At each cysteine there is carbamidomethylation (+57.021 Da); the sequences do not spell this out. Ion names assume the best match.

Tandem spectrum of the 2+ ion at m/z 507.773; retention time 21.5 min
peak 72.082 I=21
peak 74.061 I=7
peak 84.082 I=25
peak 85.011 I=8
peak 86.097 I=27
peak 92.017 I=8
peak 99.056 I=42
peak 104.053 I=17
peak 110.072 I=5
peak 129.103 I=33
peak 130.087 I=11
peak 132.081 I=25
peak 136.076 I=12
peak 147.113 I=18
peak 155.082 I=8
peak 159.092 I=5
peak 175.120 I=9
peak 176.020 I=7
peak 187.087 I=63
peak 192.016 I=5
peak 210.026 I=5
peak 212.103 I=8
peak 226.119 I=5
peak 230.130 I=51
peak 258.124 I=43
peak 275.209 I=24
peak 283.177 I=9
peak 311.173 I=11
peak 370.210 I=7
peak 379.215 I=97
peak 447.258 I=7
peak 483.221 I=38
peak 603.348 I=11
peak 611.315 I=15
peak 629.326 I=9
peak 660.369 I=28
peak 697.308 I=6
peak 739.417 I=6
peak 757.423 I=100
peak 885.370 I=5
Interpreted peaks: 72.082 [imm(V)] | 84.082 [imm(K-17)] | 129.103 [y1-18] | 130.087 [y1-17] | 147.113 [y1] | 155.082 [int(PG)] | 159.092 [imm(W)] | 212.103 [int(PGG)] | 230.130 [a2] | 258.124 [b2] | 275.209 [y2] | 311.173 [int(PGGV)] | 370.210 [y8-18^2] | 379.215 [y8^2] | 447.258 [y4] | 483.221 [int(PGGVGD)] | 603.348 [y6] | 660.369 [y7] | 739.417 [y8-18] | 757.423 [y8]
Match: AWPGGVGDKK
Confidence: 99%
PTMs: none
Elemental formula: C46H71N13O13
From protein: Branched-chain-amino-acid aminotransferase (FUG_LOCUS187972, A0A2H3FCL3)
Taxon: Gibberella zeae
Measured neutral mass: 1013.531 Da
Stretches of unproven order: A1-W2, G5-V6, G7-D8

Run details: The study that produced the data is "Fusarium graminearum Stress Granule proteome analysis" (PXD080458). The sample under study is from Fusarium graminearum. The protease used was trypsin. Acquisition instrument: Q Exactive.